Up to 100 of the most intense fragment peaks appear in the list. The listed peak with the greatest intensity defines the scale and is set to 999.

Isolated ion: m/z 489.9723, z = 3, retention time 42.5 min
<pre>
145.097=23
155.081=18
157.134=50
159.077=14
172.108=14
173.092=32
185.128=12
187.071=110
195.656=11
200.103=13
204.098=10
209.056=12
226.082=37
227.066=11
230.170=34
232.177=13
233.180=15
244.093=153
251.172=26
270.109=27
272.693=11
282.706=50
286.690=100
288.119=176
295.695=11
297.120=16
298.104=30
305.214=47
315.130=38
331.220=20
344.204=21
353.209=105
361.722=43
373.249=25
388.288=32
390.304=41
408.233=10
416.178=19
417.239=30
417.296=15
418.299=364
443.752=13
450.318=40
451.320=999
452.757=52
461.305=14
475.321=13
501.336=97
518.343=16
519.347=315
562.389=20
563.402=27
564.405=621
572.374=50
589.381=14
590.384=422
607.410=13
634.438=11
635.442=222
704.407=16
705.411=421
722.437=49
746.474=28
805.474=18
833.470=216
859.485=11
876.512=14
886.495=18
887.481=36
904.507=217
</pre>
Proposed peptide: (+304.21)-ITADQALK(+304.21)
Estimated probability: 0.99
Lower-ranked matches: none
Mods: a TMTpro tag on the N-terminus and a TMTpro tag on K8 | Elemental formula: C53[13C]14H116N12[15N]4O19 | Mass error: -0.2 ppm | Explained intensity: 84% | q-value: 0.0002 | Measured neutral mass: 1466.895 Da | Order not shown by the fragments: none
Peak annotations: 145.10 [int TA-CO]; 155.08 [int TA-H2O]; 157.13 [int AL-CO]; 159.08 [int AD-CO]; 172.11 [int QA-CO]; 173.09 [int TA]; 185.13 [int AL]; 187.07 [int AD]; 200.10 [int QA]; 244.09 [int DQ]; 270.11 [int TAD-H2O]; 282.71 [y2 2+]; 288.12 [int TAD]; 305.21 [whole tag]; 315.13 [int ADQ]; 390.30 [a1]; 416.18 [int TADQ]; 418.30 [b1]; 451.32 [y1]; 501.34 [b2-H2O]; 519.35 [b2]; 562.39 [a3]; 564.41 [y2]; 572.37 [b3-H2O]; 590.38 [b3]; 635.44 [y3]; 705.41 [b4]; 746.47 [y4-NH3]; 805.47 [a5]; 833.47 [b5]; 876.51 [a6]; 886.50 [b6-H2O]; 887.48 [b6-NH3]; 904.51 [b6]

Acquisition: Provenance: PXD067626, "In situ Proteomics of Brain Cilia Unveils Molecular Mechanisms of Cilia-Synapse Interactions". The sample was prepared from Mus musculus. The sample: extract: streptavidin-enriched biotinylated proteins; fraction: fraction 6. Digestion of the proteins employed trypsin. Note that fragmentation was by HCD.